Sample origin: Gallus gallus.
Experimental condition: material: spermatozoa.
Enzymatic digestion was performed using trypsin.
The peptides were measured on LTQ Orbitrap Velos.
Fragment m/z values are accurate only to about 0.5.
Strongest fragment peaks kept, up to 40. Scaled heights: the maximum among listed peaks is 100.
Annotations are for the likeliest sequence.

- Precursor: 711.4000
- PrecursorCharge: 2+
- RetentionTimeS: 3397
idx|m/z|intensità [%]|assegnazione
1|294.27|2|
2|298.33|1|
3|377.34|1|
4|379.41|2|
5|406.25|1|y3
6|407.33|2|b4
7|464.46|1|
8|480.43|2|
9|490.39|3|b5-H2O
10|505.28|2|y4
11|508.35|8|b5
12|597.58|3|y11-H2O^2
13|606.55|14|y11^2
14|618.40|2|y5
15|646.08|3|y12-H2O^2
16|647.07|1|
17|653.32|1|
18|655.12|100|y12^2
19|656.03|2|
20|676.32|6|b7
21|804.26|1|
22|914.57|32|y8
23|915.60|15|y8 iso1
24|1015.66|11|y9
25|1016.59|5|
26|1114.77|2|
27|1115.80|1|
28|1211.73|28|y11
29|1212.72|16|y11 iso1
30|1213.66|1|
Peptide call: LPPVTPAQIVC[+57.0215]AR
Estimated confidence: 99%
Modifications: carbamidomethylation on C11
Formula: C63H108N18O17S
Monoisotopic mass: 1420.7861 Da
Precursor error: -0.4 ppm
Share of listed intensity explained: 91%
Backbone bonds with an ion: 8 of 12
Protein's organism: Gallus gallus
Residues the ladder does not order: P3-V4, P6-A7, C11-R13